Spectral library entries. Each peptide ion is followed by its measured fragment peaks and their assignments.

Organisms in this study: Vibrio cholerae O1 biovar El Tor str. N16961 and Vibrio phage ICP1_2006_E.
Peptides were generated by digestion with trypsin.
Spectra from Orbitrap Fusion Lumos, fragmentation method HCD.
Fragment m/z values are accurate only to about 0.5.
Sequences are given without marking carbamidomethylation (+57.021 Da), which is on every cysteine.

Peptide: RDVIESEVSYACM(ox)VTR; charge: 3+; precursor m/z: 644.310
  175.13 <23> y1+
  187.10 <12>
  199.05 <11>
  201.04 <9>
  207.09 <12>
  217.05 <15>
  223.07 <21>
  233.02 <9>
  239.02 <27>
  241.06 <9>
  251.03 <20>
  252.97 <13>
  276.13 <13> y2+
  294.94 <14>
  309.64 <9>
  324.94 <34>
  341.76 <16> y5++ or b6-H2O++
  342.91 <32>
  356.14 <9>
  371.19 <10> b3+
  375.17 <13> y3+
  382.80 <9>
  390.11 <9>
  406.26 <13>
  430.02 <10>
  456.15 <12>
  457.04 <12>
  458.25 <14>
  466.81 <9>
  477.20 <13>
  484.21 <19> b4+
  485.05 <9>
  522.20 <13> y4+
  543.99 <18>
  606.26 <13>
  613.23 <42> b5+
  618.20 <40>
  619.07 <12>
  626.14 <13>
  672.26 <9> a6+
  682.18 <45> y5+
  683.21 <12>
  689.16 <52>
  690.10 <15>
  693.25 <20>
  700.20 <25> b6+
  701.16 <9> b6+ 13C
  753.24 <34> y6+
  801.26 <39> a7+
  802.29 <12>
  829.29 <100> b7+
  830.26 <31>
  852.24 <33>
  900.38 <14>
  916.29 <15> y7+
  928.36 <14> b8+
  939.29 <65>
  940.46 <16>
  996.34 <11>
  997.37 <32> b9-H2O+
  998.32 <19> b9-H2O+ 13C
  1003.24 <30> y8+
  1015.32 <23> b9+
  1038.34 <15>
Reliability: 0.99